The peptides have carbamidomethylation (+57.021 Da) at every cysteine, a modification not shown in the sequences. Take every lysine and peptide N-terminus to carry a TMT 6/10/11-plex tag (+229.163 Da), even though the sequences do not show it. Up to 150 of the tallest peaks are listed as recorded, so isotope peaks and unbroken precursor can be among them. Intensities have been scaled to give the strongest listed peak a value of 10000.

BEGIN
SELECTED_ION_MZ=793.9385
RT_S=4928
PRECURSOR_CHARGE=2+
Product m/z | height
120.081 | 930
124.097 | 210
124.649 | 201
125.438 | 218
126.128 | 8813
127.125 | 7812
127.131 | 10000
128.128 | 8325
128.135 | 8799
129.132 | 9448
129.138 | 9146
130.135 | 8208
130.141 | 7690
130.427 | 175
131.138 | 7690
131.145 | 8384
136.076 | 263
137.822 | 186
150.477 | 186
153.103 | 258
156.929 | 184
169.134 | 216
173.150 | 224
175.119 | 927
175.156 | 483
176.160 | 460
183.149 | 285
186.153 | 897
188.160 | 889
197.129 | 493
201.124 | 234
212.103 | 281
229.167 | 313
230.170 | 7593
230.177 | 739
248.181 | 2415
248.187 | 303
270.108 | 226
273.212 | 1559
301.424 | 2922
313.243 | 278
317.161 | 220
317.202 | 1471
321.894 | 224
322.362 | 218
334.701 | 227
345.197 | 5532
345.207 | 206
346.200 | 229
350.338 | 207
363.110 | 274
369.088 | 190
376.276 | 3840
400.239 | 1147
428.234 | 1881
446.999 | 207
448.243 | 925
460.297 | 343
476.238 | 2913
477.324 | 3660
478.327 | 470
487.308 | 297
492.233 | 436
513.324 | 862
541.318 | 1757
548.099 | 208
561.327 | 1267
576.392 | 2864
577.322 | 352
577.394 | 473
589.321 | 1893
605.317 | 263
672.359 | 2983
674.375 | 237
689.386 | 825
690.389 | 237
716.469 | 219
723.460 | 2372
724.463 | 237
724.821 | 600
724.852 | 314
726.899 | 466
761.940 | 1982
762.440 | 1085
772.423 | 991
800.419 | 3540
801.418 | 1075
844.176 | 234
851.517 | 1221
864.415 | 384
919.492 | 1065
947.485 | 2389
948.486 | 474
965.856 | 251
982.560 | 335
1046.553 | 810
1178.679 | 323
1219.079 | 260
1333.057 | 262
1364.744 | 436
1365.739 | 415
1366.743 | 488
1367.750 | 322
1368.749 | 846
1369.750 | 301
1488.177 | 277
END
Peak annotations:
  376.28 y1
  477.32 y2
  576.39 y3
  723.46 y4
  851.52 y5
  345.20 b1
  476.24 b2
  589.32 b3
  864.42 b5
  460.30 y2-NH3
  1178.68 y8-CH4SO
  672.36 b4-CH4SO
  800.42 b5-CH4SO
  947.49 b6-CH4SO
  1046.55 b7-CH4SO
  317.20 a1
  448.24 a2
  561.33 a3
  761.94 parent-CH4SO^2+
  120.08 Imm-F
  230.17 whole tag
  126.13 reporter ion
  127.13 reporter ion
  127.13 reporter ion
  128.13 reporter ion
  128.14 reporter ion
  129.13 reporter ion
  129.14 reporter ion
  130.14 reporter ion
  130.14 reporter ion
  131.14 reporter ion
  131.15 reporter ion
  346.20 b1 13C
  478.33 y2 13C
  577.39 y3 13C
  724.46 y4 13C
  762.44 parent-CH4SO^2+ 13C
  801.42 b5-CH4SO 13C
  948.49 b6-CH4SO 13C
Suggested sequence: DMLM(ox)QFVTK (probable); else DM(ox)LMQFVTK (outside chance)
Mods: oxidation on M4; Calculated monoisotopic mass: 1585.8614 Da; Explained intensity: 81%; Bond coverage: 8 of 8; Source protein: Dynamin-1 (Dnm1, P39053); Organism: Mus musculus

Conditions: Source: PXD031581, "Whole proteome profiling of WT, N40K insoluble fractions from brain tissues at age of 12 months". Origin (species): Mus musculus. Experimental condition: run type: fraction series; material: hippocampus; time: 12 months of age; extract: RIPA-insoluble fraction (8 M urea, 2% SDS); tmt mix: wild type and N40K transgenic; fraction: 36. The digest was prepared with trypsin. Which instrument and fragmentation? Q Exactive HF and HCD.